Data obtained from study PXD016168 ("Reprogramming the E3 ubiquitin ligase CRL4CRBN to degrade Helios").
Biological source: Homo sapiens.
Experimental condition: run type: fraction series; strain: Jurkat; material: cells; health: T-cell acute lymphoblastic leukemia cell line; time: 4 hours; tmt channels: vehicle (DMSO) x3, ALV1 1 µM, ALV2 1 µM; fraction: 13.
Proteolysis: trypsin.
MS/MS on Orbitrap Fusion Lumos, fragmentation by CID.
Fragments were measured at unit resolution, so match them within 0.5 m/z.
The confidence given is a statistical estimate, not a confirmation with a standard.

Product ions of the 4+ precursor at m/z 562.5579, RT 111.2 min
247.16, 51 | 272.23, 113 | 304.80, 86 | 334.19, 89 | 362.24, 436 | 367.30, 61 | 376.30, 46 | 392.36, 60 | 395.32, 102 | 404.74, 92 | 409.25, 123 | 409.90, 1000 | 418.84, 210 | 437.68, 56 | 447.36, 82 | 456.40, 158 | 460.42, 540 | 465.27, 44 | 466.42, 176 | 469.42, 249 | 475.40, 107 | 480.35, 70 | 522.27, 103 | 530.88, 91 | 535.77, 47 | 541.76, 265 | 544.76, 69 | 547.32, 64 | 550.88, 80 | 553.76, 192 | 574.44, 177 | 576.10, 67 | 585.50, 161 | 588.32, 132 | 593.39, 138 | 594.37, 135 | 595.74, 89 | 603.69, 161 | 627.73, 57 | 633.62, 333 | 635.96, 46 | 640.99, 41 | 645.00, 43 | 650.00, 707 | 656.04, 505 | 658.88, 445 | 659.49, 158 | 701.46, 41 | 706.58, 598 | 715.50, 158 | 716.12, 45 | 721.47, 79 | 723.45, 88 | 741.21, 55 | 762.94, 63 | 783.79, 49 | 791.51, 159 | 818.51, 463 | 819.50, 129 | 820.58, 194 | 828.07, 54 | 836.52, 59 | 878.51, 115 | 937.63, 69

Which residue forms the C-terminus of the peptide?
Residue: arginine (R).

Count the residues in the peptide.
17 residues.

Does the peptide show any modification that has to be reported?
Yep: a TMT 6/10/11-plex tag on the N-terminus.

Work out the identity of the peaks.
272.23 y2 +PR; 409.25 y3 +H; 522.27 y4 +L; 593.39 y5 +A; 721.47 y6 +Q; 818.51 y7 +P; 409.90 y7^2; 466.42 y8^2 +I; 530.88 y9^2 +E; 574.44 y10^2 +S; 656.04 y11^2 +Y; 706.58 y12^2 +T; 762.94 y13^2 +L; 820.58 y14^2 +D; 367.30 b1 +[TMT6plex]-H; 480.35 b2 +L; 304.80 b3^2 +Q; 723.45 b4 +D; 362.24 b4^2; 836.52 b5 +L; 418.84 b5^2; 937.63 b6 +T; 469.42 b6^2; 550.88 b7^2 +Y; 658.88 b9^2 +SE; 715.50 b10^2 +I; 828.07 b12^2 +PQ; 585.50 b8-H2O^2; 650.00 b9-H2O^2; 819.50 y7 13C

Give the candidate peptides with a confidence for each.
[TMT6plex]-HLQDLTYSEIPQALHPR
Posterior probability: 0.99

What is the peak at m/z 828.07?
The signal at m/z 828.07 corresponds to b12^2, namely the first 12 residues (HLQDLTYSEIPQ), charge 2+.

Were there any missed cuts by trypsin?
Zero.

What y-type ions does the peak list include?
y2, y3, y4, y5, y6, y7, y8, y9, y10, y11, y12, y13 and y14.

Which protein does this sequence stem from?
KICSTOR complex protein SZT2 (SZT2, Q5T011), residues 926 to 942.